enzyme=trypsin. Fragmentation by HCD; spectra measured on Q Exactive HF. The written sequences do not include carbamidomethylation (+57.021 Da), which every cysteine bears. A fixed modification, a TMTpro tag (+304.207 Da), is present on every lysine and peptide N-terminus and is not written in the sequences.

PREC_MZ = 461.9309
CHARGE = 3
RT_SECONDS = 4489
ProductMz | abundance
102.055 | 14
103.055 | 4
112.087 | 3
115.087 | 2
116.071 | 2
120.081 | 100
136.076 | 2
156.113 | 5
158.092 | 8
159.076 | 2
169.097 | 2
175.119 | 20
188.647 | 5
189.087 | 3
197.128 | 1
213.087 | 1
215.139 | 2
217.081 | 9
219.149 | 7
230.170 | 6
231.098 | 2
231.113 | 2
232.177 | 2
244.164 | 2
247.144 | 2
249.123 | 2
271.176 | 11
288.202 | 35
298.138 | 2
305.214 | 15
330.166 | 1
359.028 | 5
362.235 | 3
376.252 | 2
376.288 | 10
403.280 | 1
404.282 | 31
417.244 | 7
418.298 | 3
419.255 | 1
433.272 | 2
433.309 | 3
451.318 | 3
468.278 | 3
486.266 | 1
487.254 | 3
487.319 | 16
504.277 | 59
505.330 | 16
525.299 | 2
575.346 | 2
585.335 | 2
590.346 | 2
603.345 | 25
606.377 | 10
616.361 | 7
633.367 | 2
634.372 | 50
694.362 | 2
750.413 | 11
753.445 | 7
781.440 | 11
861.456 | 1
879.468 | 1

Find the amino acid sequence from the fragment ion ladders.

The 3+ precursor at m/z 461.9309 corresponds to a neutral mass of 1382.771 Da.

y series read C-terminus first; origin at water plus a proton (19.018):
y1 175.119: +156.101 = R
y2 288.202: +113.083 = L/I
y3 417.244: +129.042 = E
y4 504.277: +87.033 = S
y5 603.345: +99.068 = V
y6 750.413: +147.068 = F
Interval from the last y ion to the full peptide (MH+): 633.37 = a gap (residues unknown)

Beginning at a proton (1.007), read the b ions from the N-terminus:
b1 404.282: +403.275 = V with the terminal +304.21
b2 505.330: +101.048 = T
b3 634.372: +129.042 = E
b4 781.440: +147.068 = F

This spectrum was matched to VTEFVSELR, which has a computed mass of 1382.773 Da. The ladders do not distinguish L from I.

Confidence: 0.99
Fragment matches: Imm-E at 102.055 | Imm-R-NH3 at 112.087 | Imm-F at 120.081 | y1-NH3 at 158.092 | y1 at 175.119 | internal SE-CO at 189.087 | internal TE-H2O at 213.087 | internal SE at 217.081 | internal FV-CO at 219.149 | internal TE at 231.098 | internal FV at 247.144 | y2-NH3 at 271.176 | y2 at 288.202 | intact tag at 305.214 | internal SEL at 330.166 | a1 at 376.288 | b1 at 404.282 | y3 at 417.244 | y4-H2O at 486.266 | y4-NH3 at 487.254 | b2-H2O at 487.319 | y4 at 504.277 | b2 at 505.330 | y5-H2O at 585.335 | y5 at 603.345 | a3 at 606.377 | b3-H2O at 616.361 | b3 at 634.372 | y6 at 750.413 | a4 at 753.445 | b4 at 781.440